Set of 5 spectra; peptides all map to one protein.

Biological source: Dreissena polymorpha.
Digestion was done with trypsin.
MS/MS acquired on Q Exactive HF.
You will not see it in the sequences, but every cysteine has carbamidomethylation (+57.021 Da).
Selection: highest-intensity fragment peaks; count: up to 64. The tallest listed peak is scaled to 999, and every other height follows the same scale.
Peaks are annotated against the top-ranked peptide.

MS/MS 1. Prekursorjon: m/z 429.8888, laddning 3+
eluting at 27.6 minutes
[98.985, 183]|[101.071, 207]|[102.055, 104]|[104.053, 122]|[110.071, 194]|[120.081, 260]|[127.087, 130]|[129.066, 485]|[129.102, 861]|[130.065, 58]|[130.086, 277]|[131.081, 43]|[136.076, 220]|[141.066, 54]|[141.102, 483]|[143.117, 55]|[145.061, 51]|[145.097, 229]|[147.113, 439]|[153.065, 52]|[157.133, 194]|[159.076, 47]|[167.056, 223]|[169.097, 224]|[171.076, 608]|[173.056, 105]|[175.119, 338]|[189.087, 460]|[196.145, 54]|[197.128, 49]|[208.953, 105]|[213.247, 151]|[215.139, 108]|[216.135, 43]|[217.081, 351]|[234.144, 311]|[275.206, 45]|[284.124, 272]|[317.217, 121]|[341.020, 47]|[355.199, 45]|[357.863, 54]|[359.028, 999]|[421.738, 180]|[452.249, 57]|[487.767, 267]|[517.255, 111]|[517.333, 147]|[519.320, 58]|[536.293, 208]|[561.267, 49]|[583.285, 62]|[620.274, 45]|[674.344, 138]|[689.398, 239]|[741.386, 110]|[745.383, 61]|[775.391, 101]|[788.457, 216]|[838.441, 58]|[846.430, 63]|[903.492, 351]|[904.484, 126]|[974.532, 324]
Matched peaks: y1 (147.113) | y2 (234.144) | y6 (689.398) | y7 (788.457) | y8 (903.492) | y8^2+ (452.249) | y9 (974.532) | y9^2+ (487.767) | y10^2+ (536.293) | y10^3+ (357.863) | b2 (217.081) | y1-H2O (129.102) | y1-NH3 (130.086) | y2-H2O (216.135) | a2 (189.087) | internal DPA (284.124) | E immonium (102.055)
Peptide matches: {"TDPADVARVESK": "very high"}

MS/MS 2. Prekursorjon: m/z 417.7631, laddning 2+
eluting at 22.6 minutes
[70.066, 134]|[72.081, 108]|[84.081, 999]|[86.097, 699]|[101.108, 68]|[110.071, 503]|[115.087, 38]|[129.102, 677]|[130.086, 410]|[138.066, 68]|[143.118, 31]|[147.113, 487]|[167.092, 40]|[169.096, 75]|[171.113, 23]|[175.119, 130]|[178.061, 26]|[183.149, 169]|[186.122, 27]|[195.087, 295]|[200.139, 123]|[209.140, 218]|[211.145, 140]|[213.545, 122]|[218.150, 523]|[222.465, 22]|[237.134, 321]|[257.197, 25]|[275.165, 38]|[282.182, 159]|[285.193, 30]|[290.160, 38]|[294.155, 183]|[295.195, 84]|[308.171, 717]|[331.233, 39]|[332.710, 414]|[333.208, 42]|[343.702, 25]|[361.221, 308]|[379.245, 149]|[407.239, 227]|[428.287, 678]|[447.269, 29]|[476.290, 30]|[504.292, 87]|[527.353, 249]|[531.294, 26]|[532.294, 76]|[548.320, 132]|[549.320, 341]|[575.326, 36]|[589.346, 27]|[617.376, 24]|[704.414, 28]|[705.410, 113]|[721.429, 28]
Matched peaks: y1 (147.113) | y2 (218.150) | y3 (331.233) | y4 (428.287) | y5 (527.353) | y6^2+ (332.710) | y7 (721.429) | y7^2+ (361.221) | b2 (171.113) | b3 (308.171) | b4 (407.239) | b5 (504.292) | b6 (617.376) | y1-H2O (129.102) | y1-NH3 (130.086) | y2-H2O (200.139) | y7-NH3 (704.414) | b3-H2O (290.160) | a2 (143.118) | a4 (379.245) | internal GH-CO (167.092) | internal PI-CO (183.149) | internal GH (195.087) | internal HV-CO (209.140) | internal PI (211.145) | internal HV (237.134) | internal PIA (282.182) | internal GHV (294.155) | internal HVPI (447.269) | P immonium (70.066) | V immonium (72.081) | K-NH3 immonium (84.081) | L/I immonium (86.097) | K immonium (101.108) | H immonium (110.071)
Peptide matches: {"LGHVPIAK": "very high"}

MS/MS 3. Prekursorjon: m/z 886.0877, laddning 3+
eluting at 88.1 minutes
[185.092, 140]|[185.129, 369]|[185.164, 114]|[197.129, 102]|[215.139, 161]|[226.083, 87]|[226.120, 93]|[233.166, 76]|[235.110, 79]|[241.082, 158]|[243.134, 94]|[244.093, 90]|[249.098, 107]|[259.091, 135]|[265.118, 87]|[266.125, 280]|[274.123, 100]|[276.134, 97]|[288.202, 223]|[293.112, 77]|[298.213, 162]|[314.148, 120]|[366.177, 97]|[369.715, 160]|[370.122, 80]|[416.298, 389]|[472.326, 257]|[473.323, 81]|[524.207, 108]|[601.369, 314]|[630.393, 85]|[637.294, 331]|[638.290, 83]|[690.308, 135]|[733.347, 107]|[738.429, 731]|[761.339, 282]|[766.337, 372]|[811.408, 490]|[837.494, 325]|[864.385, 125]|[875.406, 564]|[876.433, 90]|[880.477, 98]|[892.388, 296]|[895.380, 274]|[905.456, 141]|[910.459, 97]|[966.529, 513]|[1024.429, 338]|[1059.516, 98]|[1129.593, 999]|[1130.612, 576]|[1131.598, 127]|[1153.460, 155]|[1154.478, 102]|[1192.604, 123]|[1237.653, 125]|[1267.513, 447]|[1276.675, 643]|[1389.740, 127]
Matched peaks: y4 (472.326) | y5 (601.369) | y6 (738.429) | y6^2+ (369.715) | y7 (837.494) | y8 (966.529) | y9 (1129.593) | y10 (1276.675) | y11 (1389.740) | b2 (266.125) | b4 (524.207) | b5 (637.294) | b6 (766.337) | b7 (895.380) | b8 (1024.429) | b9 (1153.460) | b10 (1267.513) | b2-NH3 (249.098) | internal EI-CO (215.139) | internal EN-H2O (226.083) | internal EE-H2O (241.082) | internal EI (243.134) | internal EN (244.093) | internal EE (259.091) | internal YE-CO (265.118) | internal YE (293.112) | internal VVV (298.213) | internal EVH (366.177)
Peptide matches: {"HQEEIEEEENLFYEVHEVVVR": "very high"}

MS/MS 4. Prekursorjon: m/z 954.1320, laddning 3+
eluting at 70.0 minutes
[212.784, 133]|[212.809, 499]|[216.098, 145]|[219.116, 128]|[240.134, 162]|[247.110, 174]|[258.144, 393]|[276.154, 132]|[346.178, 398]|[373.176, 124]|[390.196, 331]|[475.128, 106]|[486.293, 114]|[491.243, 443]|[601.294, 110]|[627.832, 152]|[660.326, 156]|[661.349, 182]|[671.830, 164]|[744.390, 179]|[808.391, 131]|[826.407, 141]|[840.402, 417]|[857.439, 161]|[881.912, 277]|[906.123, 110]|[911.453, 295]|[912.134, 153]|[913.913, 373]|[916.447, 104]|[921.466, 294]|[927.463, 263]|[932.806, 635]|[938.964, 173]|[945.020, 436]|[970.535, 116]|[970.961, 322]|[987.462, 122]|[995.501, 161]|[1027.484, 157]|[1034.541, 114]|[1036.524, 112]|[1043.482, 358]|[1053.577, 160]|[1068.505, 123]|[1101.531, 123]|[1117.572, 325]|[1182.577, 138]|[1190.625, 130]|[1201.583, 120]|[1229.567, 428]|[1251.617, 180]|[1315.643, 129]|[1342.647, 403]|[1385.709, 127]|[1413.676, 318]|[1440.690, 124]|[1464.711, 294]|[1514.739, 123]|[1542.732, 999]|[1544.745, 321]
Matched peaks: y2 (276.154) | y3 (390.196) | y4 (491.243) | y6 (661.349) | y7 (808.391) | y8 (921.466) | y9 (1034.541) | b10 (1043.482) | b11 (1229.567) | b12 (1342.647) | b12^2+ (671.830) | b13 (1413.676) | b14 (1542.732) | b15^2+ (840.402) | b16^2+ (913.913) | y2-H2O (258.144) | y7-CH4SO (744.390) | a14 (1514.739) | internal TN (216.098)
Peptide matches: {"IAGCIARDEGWLAEHM(ox)LIM(ox)GLTNEK": "very high"}

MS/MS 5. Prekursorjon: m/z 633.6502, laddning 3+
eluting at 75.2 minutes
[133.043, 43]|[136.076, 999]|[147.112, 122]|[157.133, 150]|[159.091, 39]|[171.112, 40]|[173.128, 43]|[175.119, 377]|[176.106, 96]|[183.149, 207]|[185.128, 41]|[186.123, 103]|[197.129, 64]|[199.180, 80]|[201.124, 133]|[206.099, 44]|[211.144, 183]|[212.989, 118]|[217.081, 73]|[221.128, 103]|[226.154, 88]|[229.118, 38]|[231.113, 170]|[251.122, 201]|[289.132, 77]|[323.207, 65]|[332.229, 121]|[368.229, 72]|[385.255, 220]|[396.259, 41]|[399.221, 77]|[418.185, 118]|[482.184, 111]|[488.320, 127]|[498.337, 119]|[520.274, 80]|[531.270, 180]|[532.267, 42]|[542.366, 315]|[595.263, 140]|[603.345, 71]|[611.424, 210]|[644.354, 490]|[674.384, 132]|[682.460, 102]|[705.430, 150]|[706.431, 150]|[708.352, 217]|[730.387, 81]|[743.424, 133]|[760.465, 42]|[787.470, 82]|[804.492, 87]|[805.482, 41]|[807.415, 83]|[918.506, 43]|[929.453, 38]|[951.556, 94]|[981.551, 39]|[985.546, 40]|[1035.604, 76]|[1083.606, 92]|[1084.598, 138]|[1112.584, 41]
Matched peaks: y1 (175.119) | y3 (482.184) | y4 (595.263) | y5 (708.352) | y6 (807.415) | b2 (171.112) | b4 (399.221) | b9 (929.453) | y3-CH4SO (418.185) | y4-CH4SO (531.270) | y5-CH4SO (644.354) | y6-CH4SO (743.424) | C(cam) immonium (133.043) | Y immonium (136.076)
Peptide matches: {"IGVELTDSNYVLLCM(ox)R": "very high"}
Looks chimeric with: FTEPPKLVGNMALLPLR (3+), giving y3 (385.255) | y4 (498.337) | y5 (611.424) | y6 (682.460)

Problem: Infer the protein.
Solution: phosphoenolpyruvate carboxykinase (GTP) (DPMN_174514, A0A9D4E6I1).

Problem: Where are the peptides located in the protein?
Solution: HQEEIEEEENLFYEVHEVVVR (6-26), LGHVPIAK (28-35), TDPADVARVESK (98-109), IGVELTDSNYVLLCMR (174-189), IAGCIARDEGWLAEHMLIMGLTNEK (270-294).

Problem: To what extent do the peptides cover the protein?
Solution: 82 of 650 residues covered (13%).